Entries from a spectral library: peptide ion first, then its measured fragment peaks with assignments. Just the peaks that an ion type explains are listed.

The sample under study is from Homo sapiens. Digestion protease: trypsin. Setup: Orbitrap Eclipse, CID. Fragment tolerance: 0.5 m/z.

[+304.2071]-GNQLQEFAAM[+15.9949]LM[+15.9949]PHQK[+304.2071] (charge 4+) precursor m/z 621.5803
picco 407.4 int. 414 y4²⁺
picco 451.3 int. 98 y1
picco 476.2 int. 45 b2
picco 481.0 int. 375 y5²⁺
picco 504.2 int. 199 y10³⁺
picco 537.5 int. 236 y6²⁺
picco 547.3 int. 162 y11³⁺
picco 561.3 int. 310 y2-H2O or b7²⁺
picco 579.2 int. 57 y2
picco 589.9 int. 255 y12³⁺
picco 597.1 int. 374 b8²⁺
picco 604.3 int. 504 b3
picco 605.4 int. 110 b3 isotope
picco 611.1 int. 377 y7²⁺
picco 632.5 int. 106 b9²⁺
picco 646.6 int. 999 y8²⁺
picco 682.1 int. 868 y9²⁺
picco 706.1 int. 306 b10²⁺
picco 717.4 int. 353 b4
picco 718.5 int. 119 b4 isotope
picco 755.7 int. 828 y10²⁺
picco 762.7 int. 131 b11²⁺
picco 811.1 int. 64 y11-H2O²⁺
picco 820.3 int. 806 y11²⁺
picco 835.8 int. 87 b12²⁺
picco 845.5 int. 131 b5
picco 846.5 int. 59 b5 isotope
picco 884.3 int. 440 y12²⁺ or b13²⁺
picco 974.5 int. 122 b6
picco 975.6 int. 49 b6 isotope
Estimated probability: 99%

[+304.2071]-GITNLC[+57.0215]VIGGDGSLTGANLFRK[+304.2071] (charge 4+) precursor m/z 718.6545
picco 402.5 int. 203 b5²⁺
picco 451.3 int. 192 y1
picco 452.3 int. 54 y1 isotope
picco 475.4 int. 76 b2
picco 491.5 int. 86 y5²⁺
picco 527.1 int. 62 y6²⁺
picco 532.0 int. 403 b7²⁺
picco 548.4 int. 176 a3
picco 555.5 int. 455 y7²⁺
picco 604.3 int. 218 y15³⁺
picco 606.1 int. 631 y8²⁺
picco 637.3 int. 65 y16³⁺
picco 662.6 int. 174 y9²⁺
picco 690.5 int. 174 b4 or y17³⁺
picco 706.2 int. 141 y10²⁺
picco 734.7 int. 210 y11²⁺
picco 792.1 int. 227 y12²⁺
picco 803.6 int. 107 b5
picco 820.7 int. 579 y13²⁺
picco 849.2 int. 999 y14²⁺
picco 882.3 int. 165 b15²⁺
picco 905.8 int. 363 y15²⁺
picco 963.5 int. 87 b6
picco 1062.6 int. 153 b7
picco 1063.6 int. 87 b7 isotope
picco 1175.7 int. 71 b8
picco 1176.7 int. 63 b8 isotope
Estimated probability: 99%